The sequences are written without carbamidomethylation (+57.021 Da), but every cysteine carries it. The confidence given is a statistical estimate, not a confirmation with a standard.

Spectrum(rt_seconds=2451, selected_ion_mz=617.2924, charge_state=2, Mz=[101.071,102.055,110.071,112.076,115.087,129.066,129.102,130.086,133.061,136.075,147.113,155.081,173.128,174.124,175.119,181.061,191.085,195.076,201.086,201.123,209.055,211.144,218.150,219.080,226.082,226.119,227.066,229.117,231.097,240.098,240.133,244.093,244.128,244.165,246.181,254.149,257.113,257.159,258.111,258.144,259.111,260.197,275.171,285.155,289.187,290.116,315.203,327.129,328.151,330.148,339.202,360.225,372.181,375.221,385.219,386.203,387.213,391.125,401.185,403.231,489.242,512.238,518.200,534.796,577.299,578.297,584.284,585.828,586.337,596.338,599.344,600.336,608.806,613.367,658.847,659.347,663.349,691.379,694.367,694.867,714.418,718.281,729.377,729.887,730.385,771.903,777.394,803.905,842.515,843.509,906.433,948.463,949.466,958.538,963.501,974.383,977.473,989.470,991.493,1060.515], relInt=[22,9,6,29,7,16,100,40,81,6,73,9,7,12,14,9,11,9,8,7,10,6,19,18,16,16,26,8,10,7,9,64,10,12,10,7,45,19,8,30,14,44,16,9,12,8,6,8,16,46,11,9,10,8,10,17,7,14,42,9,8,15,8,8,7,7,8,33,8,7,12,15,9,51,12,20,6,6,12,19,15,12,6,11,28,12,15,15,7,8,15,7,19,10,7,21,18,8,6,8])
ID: (+27.99)-EVAENCKDIK (probable, 85%)
Modifications: formylation on the N-terminus | Molecular formula: C50H84N14O20S | Theoretical neutral mass: 1232.5707 Da | Share of listed intensity explained: 26% | Bond coverage: 7 of 9 | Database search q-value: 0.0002 | Organism: Mus musculus
Peak identities:
147.113  y1 +K
260.197  y2 +I
375.221  y3 +D
663.349  y5 +CK
777.394  y6 +N
906.433  y7 +E
977.473  y8 +A
489.242  y8++
257.113  b2 +(+27.99)-EV
328.151  b3 +A
974.383  b8
129.102  y1-H2O
130.086  y1-NH3
229.117  a2
102.055  E immonium

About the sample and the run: Species of origin: Mus musculus. Proteins were digested with trypsin.